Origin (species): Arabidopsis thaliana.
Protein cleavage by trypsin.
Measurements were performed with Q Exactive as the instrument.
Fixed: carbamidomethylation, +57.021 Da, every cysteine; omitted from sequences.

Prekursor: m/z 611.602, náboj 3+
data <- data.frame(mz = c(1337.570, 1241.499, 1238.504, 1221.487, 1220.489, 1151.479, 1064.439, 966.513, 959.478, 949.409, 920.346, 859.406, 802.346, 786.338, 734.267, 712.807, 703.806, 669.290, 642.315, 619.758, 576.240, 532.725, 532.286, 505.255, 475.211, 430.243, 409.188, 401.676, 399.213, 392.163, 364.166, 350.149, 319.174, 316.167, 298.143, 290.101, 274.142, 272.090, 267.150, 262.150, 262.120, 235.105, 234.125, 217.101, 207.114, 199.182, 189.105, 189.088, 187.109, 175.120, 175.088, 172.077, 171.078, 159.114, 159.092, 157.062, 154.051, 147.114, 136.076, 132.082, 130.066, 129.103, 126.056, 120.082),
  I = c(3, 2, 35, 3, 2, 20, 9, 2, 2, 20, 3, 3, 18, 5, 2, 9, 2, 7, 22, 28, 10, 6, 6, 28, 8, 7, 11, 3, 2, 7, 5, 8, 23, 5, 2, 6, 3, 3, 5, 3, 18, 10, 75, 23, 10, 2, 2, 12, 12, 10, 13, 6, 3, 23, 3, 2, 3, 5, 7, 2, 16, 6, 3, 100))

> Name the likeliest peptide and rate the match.
NFFSVSSDFCHWGSR
Confidence: high, 99%
Runners-up: none

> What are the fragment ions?
m/z 120.082: imm(F)
m/z 159.092: imm(W)
m/z 159.114: SV-28 internal
m/z 175.120: y(1)
m/z 187.109: SV internal
m/z 234.125: a(2)
m/z 262.120: b(2)
m/z 262.150: y(2)
m/z 272.090: SSD-18 internal
m/z 274.142: SVS internal
m/z 290.101: SSD internal
m/z 319.174: y(3)
m/z 392.163: b(3)-17
m/z 401.676: y(6)(2+)
m/z 409.188: b(3)
m/z 475.211: y(7)(2+)
m/z 505.255: y(4)
m/z 532.725: y(8)(2+)
m/z 576.240: y(9)(2+)
m/z 619.758: y(10)(2+)
m/z 642.315: y(5)
m/z 669.290: y(11)(2+)
m/z 703.806: y(12)-18(2+)
m/z 712.807: y(12)(2+)
m/z 786.338: y(13)(2+)
m/z 802.346: y(6)
m/z 949.409: y(7)
m/z 1064.439: y(8)
m/z 1151.479: y(9)
m/z 1220.489: y(10)-18
m/z 1221.487: y(10)-17
m/z 1238.504: y(10)
m/z 1337.570: y(11)

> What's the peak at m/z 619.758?
You are looking at y(10)(2+) at m/z 619.758, which corresponds to the last 10 residues (SSDFCHWGSR), charge 2+.

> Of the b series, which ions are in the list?
b2 and b3.